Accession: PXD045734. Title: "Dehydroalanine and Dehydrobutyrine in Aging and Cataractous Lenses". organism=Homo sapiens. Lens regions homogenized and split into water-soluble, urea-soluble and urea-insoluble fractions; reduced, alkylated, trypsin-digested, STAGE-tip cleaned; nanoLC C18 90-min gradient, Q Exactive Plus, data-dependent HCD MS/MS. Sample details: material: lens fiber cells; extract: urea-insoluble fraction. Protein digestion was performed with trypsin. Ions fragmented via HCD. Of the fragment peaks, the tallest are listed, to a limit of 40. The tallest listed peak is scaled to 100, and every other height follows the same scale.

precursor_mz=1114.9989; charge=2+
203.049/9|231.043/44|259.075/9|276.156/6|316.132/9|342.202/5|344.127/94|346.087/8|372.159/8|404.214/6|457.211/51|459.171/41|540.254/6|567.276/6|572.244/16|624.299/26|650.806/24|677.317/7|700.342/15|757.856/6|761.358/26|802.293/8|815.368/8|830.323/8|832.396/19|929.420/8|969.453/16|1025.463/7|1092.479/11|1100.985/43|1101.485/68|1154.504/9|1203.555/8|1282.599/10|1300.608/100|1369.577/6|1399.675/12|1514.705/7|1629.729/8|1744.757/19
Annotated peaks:
| m/z | ion |
|---|---|
| 276.156 | y2 +EK |
| 404.214 | y3 +Q |
| 567.276 | y4 +Y |
| 624.299 | y5 +G |
| 761.358 | y6 +H |
| 832.396 | y7 +A |
| 969.453 | y8 +H |
| 1203.555 | y10 +SF |
| 1300.608 | y11 +P |
| 650.806 | y11++ |
| 1399.675 | y12 +V |
| 700.342 | y12++ |
| 1514.705 | y13 +D |
| 757.856 | y13++ |
| 1629.729 | y14 +D |
| 815.368 | y14++ |
| 1744.757 | y15 +D |
| 929.420 | y16++ +I |
| 259.075 | b2 +M(ox)E(-h2o) |
| 372.159 | b3 +I |
| 830.323 | b7 |
| 1282.599 | y11-H2O |
| 342.202 | int(IID) |
| 346.087 | int(DDD) |
| 459.171 | int(IDDD) |
| 540.254 | int(PSFHA) |
| 677.317 | int(PSFHAH) |
Match: M(ox)E(-h2o)IIDDDVPSFHAHGYQEK
Assignment confidence: 90%
Chemical formula: C98H141N25O33S | Precursor mass error: -0.5 ppm | Matched intensity: 53% | Bond coverage: 15 of 18 | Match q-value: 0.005 | Protein: Beta-crystallin B2 (CRYBB2, P43320) | Protein positions: 122-140 | Taxon: Homo sapiens | Measured neutral mass: 2227.983 Da | Order not shown by the fragments: M1-E2, S10-F11, E18-K19